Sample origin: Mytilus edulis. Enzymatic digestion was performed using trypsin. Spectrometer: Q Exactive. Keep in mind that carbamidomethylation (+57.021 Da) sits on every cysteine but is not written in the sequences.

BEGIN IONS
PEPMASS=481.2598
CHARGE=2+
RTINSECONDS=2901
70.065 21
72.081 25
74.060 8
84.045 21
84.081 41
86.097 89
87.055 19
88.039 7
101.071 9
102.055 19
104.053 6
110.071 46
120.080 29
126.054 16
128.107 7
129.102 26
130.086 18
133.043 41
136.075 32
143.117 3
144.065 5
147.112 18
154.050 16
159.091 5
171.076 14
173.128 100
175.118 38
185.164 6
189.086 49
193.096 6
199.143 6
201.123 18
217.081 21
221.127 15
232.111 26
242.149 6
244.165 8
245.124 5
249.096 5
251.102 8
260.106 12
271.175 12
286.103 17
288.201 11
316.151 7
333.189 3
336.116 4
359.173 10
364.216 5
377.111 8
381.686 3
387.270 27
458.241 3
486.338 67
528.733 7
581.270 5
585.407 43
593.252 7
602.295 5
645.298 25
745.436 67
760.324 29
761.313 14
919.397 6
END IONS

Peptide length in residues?
It contains 8 residues.

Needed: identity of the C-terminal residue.
R, that is, arginine.

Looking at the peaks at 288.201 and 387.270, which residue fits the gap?
The residue mass of valine (V) is 99.068, which matches the gap of 99.069.

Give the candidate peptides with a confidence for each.
- SECVVVIR (near certain)

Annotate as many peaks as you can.
72.081 imm(V), 84.045 imm(E-H2O), 86.097 imm(L/I), 102.055 imm(E), 133.043 imm(C(cam)), 175.118 y1, 189.086 a2, 217.081 b2, 271.175 y2-NH3, 288.201 y2, 359.173 internal CVV, 377.111 b3, 387.270 y3, 458.241 internal CVVV, 486.338 y4, 585.407 y5, 745.436 y6

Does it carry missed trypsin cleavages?
Count: 0.